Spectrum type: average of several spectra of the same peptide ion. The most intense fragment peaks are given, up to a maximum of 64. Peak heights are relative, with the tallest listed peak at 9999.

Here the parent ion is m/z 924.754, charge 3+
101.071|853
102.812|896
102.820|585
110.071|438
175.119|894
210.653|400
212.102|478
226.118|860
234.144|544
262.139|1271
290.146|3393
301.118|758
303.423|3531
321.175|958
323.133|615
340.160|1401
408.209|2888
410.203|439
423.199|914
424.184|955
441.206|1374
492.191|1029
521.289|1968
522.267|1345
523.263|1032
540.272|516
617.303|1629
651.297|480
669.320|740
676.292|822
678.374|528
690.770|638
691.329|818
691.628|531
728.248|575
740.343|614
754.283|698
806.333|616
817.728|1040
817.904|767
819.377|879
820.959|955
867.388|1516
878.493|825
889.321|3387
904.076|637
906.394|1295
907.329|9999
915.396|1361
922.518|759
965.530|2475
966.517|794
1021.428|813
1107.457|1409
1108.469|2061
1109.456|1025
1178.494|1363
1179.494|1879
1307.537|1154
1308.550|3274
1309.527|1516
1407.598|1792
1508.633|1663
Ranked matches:
  NNDAREPKNPQTVEASDSSN(+0.98)PMVDR: 0.99
Modified residues: deamidation on N20
Chemical formula: C110H178N36O46S
Intensity explained: 34%
Stretches of unproven order: N1-N9, P10-Q11, S19-N20, P21-V23
Matched peaks: y1 +R = 175.119, y2 +D = 290.146, y5 +PMV = 617.303, y7 +SN(+0.98) = 819.377, y7++ = 410.203, y8 +S = 906.394, y9 +D = 1021.428, y10 +S = 1108.469, y11 +A = 1179.494, y12 +E = 1308.550, y13 +V = 1407.598, y14 +T = 1508.633, y16++ +PQ = 867.388, y17-H2O++ = 915.396, NDA internal = 301.118, NPQ internal = 340.160, NPQT internal = 441.206, imm Q = 101.071, y10 isotope = 1109.456

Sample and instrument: Organism of origin: Escherichia coli. Fragmentation: HCD.